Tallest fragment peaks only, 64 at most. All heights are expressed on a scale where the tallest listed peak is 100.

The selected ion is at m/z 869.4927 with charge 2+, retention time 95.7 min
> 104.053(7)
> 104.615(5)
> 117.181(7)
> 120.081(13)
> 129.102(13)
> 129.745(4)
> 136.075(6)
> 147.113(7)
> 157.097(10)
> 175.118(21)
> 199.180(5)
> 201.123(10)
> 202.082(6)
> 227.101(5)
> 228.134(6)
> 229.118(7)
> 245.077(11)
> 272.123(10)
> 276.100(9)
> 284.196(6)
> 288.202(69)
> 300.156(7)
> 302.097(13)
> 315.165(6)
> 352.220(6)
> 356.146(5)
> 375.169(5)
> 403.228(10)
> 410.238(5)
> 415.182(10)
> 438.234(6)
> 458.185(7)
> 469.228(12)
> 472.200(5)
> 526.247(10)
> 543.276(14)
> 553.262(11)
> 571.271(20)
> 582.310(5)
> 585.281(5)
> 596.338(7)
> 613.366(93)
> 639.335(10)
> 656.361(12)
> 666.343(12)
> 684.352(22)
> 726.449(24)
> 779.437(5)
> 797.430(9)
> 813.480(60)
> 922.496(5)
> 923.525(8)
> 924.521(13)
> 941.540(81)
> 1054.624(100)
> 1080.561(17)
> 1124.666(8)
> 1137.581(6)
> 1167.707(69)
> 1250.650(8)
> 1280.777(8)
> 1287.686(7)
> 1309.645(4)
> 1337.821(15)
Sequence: GVDEGLLLQSLPLDLR (prob. 99%)
Modified residues: none; Mass error: +2.1 ppm; Explained intensity: 76%; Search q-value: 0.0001; Precursor neutral mass: 1736.971 Da
Assignments: 175.118: y1; 288.202: y2; 403.228: y3; 613.366: y5; 726.449: y6; 813.480: y7; 941.540: y8; 1054.624: y9; 1167.707: y10; 1337.821: y12; 157.097: b2; 272.123: b3; 458.185: b5; 571.271: b6; 684.352: b7; 596.338: y5-NH3; 923.525: y8-H2O; 924.521: y8-NH3; 553.262: b6-H2O; 666.343: b7-H2O; 129.102: a2; 543.276: a6; 656.361: a7; 201.123: int(SL); 229.118: int(LD); 245.077: int(DE); 284.196: int(GLL); 300.156: int(EGL); 302.097: int(DEG); 415.182: int(DEGL)

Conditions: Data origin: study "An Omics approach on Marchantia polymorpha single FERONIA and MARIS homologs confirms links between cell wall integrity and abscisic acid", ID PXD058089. The sample analysed here came from Marchantia polymorpha. Conditions of this sample: run type: fraction series; material: thallus with rhizoids; pooled conditions: Tak-1, Tak-2, Mpfer-1, Mpmri-1; extract: strong cation exchange fractionation; fraction: SCX fraction 7. The sample was digested using trypsin. Acquisition: HCD on Q Exactive Plus.